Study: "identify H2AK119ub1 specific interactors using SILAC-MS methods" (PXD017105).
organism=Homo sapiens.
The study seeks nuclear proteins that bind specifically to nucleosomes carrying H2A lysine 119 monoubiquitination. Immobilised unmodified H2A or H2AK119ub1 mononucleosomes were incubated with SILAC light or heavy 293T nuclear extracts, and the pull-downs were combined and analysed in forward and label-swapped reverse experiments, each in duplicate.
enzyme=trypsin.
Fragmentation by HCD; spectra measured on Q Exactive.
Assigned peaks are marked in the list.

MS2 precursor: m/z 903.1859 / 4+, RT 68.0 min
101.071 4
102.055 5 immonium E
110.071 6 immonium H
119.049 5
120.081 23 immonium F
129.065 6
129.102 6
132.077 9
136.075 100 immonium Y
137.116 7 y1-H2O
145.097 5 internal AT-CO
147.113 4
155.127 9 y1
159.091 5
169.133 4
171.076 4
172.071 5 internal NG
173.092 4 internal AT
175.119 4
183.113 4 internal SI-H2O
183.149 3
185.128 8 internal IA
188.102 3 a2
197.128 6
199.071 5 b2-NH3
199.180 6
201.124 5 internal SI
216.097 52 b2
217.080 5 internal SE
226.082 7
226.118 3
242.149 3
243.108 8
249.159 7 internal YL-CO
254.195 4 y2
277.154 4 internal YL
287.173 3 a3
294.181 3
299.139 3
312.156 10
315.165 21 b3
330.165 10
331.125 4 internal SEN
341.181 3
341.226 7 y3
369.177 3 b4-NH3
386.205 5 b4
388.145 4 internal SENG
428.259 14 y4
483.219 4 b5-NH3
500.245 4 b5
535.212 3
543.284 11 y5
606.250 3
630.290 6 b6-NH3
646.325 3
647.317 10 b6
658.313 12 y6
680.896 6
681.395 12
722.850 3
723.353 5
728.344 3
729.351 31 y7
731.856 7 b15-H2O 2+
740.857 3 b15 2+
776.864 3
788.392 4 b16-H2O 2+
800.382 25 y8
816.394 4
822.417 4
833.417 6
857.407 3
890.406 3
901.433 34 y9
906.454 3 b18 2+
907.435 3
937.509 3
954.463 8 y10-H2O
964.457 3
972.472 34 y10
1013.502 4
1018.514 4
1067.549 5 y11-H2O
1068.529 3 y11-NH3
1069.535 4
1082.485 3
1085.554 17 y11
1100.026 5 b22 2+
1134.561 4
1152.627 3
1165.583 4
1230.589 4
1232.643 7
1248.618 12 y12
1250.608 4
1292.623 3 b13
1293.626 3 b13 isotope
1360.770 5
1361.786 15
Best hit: TNVANFPGHSGPITSIAFSENGYYLATAADDSSVK(+8) [99%]
Molecular formula: C153[13C]6H237N39[15N]2O55 | Precursor mass error: -0.2 ppm | Intensity explained: 70% | Bond coverage: 21 of 34 | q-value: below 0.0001 | Protein: Pre-mRNA-processing factor 19 (PRPF19, Q9UMS4) | Protein positions: 383-417 | Protein's organism: Homo sapiens | Observed mass: 3608.714 Da | Residues the ladder does not order: T1-N2, P7-I13, T14-S15, I16-F18, S19-G22